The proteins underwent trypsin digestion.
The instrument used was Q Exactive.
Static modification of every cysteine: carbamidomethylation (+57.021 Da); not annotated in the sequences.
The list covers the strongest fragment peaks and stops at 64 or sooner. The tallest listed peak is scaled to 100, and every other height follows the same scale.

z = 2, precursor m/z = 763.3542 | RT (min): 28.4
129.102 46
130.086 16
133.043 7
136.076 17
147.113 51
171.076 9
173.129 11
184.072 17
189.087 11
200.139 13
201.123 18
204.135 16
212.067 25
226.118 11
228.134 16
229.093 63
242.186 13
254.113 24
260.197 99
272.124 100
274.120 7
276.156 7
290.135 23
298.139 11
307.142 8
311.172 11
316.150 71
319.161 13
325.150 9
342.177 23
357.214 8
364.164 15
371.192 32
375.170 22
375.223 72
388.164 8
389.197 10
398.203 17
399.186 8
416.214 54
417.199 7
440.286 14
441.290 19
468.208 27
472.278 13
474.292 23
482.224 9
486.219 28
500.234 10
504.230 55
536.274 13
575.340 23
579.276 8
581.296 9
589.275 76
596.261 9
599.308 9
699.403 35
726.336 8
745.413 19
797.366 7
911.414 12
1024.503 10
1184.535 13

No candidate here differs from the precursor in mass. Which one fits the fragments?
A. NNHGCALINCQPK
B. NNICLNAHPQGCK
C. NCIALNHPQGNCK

Candidate B. Matches (b and y ions) = 2 for A, 12 for B and 3 for C.

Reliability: very high, 99%
Matched peaks: y5 = 589.275, b2 = 229.093, y1 = 147.113, y1-H2O = 129.102, b2-NH3 = 212.067, b3 = 342.177, y1-NH3 = 130.086, y3 = 364.164, y10 = 1184.535, y8 = 911.414, y9 = 1024.503, b3-NH3 = 325.150, int NIC = 388.164, y6 = 726.336, y7^2+ = 399.186, y2 = 307.142, immonium C(cam) = 133.043, y7 = 797.366